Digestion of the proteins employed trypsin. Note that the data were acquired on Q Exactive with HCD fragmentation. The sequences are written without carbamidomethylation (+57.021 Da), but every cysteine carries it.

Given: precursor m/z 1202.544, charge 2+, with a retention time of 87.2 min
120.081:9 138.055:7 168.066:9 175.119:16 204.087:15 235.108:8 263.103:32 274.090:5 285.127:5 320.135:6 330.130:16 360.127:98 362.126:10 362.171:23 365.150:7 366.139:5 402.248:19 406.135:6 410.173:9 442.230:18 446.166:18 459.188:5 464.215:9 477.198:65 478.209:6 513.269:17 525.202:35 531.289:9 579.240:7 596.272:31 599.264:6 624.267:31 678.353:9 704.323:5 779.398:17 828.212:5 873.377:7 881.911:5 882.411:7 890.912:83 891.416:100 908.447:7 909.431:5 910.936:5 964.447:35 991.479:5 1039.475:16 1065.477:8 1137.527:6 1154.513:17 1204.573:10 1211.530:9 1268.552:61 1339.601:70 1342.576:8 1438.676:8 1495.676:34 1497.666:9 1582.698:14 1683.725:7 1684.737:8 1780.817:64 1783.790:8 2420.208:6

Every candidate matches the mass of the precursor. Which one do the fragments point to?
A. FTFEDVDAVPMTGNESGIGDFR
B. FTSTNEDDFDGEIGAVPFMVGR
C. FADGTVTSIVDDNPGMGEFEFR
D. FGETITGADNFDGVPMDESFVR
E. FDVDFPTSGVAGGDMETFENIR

Selected: E, FDVDFPTSGVAGGDMETFENIR. For the b and y ions, the match counts are 1 for A, 1 for B, 1 for C, 2 for D and 22 for E.

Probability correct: 0.99
Fragment ions: Imm-F 120.081; y1 175.119; a2 235.108; b2 263.103; internal-DVD 330.130; b3 362.171; y3 402.248; internal-PTSGV 442.230; b4-H2O 459.188; b4 477.198; y4-H2O 513.269; y4 531.289; a5 596.272; b5 624.267; y5 678.353; y6 779.398; y17-H2O++ 881.911; y17-NH3++ 882.411; y17++ 890.912; y7-NH3 891.416; y7 908.447; y18++ 964.447; y8 1039.475; b10 1065.477; y9 1154.513; y10 1211.530; y11 1268.552; y12 1339.601; y13 1438.676; y14 1495.676; y15 1582.698; y17 1780.817